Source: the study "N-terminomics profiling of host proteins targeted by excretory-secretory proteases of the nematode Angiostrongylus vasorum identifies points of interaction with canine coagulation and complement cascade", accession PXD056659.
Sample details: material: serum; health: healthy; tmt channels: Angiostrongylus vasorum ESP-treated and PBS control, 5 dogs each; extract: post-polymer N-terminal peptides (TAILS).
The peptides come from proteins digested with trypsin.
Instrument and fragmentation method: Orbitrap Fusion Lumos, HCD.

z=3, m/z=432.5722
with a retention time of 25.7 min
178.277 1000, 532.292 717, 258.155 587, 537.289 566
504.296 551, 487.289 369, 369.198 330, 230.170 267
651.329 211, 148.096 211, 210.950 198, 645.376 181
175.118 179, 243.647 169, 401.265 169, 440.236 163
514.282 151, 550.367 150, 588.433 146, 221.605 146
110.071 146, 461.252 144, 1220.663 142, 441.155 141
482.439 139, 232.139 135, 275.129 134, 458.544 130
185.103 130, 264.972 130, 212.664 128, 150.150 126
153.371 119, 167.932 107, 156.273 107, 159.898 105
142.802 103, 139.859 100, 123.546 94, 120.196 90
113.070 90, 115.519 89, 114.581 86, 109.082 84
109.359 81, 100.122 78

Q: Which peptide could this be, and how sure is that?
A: [+229.1629]-SNTLNPAHGR [very high, 99%]

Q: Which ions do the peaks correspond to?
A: 110.071 imm(H), 175.118 y1, 185.103 y3^2+, 230.170 intact tag, 232.139 y2, 369.198 y3, 440.236 y4, 504.296 a3, 514.282 b3-H2O, 532.292 b3, 537.289 y5, 645.376 b4, 651.329 y6

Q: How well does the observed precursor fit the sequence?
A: The calculated m/z comes out at 432.5721, for an error of +0.2 ppm.

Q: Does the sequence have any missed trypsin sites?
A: No site was missed.

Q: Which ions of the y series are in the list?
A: y1, y2, y3, y4, y5 and y6.

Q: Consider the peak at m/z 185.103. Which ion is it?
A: The peak at m/z 185.103 comes from y3^2+, that is, the last 3 residues (HGR), charge 2+.